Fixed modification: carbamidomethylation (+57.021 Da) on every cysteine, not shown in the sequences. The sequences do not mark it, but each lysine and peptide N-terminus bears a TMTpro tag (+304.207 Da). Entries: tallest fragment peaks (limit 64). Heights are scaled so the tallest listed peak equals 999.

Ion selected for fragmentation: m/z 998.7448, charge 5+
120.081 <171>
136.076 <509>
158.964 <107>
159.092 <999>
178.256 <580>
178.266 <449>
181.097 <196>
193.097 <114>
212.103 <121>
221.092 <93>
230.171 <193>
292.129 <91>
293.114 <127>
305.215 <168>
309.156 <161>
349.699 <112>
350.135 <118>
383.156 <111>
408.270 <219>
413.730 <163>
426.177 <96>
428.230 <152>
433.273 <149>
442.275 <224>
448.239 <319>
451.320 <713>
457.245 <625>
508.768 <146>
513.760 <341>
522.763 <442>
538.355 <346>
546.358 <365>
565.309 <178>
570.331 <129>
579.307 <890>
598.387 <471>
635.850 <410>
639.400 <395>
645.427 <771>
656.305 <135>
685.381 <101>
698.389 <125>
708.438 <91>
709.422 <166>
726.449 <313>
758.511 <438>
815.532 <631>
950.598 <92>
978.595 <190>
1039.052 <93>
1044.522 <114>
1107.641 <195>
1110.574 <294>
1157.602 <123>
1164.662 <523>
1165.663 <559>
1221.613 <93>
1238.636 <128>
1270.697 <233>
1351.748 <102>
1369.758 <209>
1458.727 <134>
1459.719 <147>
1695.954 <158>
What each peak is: 451.320: y1; 598.387: y2; 726.449: y3; 442.275: b1; 570.331: b2; 698.389: b3; 349.699: b3++; 413.730: b4++; 457.245: b5++; 1044.522: b6; 522.763: b6++; 1157.602: b7; 579.307: b7++; 1270.697: b8; 635.850: b8++; 1369.758: b9; 685.381: b9++; 708.438: y3-H2O; 709.422: y3-NH3; 448.239: b5-H2O++; 513.760: b6-H2O++; 1351.748: b9-H2O; 212.103: PGG internal; 309.156: PPGG internal; 120.081: imm. F; 305.215: tag ion
Peptide call: HQQQSMLLVPM[Oxidation]DSPGITVIRPLSVFGLEDPPGGFAEVQFK (confidence 0.90)
PTMs: oxidation on M11
Calculated mass: 4988.6429 Da
Cleavages seen: 12 of 39
From protein: Acyl-Coenzyme A dehydrogenase family, member 12 (Acad12, D3Z7X0)
Residues whose order the peaks leave open: P10-V37

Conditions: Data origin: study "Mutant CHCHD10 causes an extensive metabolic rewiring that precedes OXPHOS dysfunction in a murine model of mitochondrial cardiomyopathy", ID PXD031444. The origin of the sample is Mus musculus. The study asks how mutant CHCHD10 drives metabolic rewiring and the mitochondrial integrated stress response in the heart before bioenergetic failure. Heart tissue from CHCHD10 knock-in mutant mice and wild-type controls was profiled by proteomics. Experimental condition: material: heart. The peptides come from proteins digested with trypsin. Instrument: Orbitrap Fusion Lumos, HCD.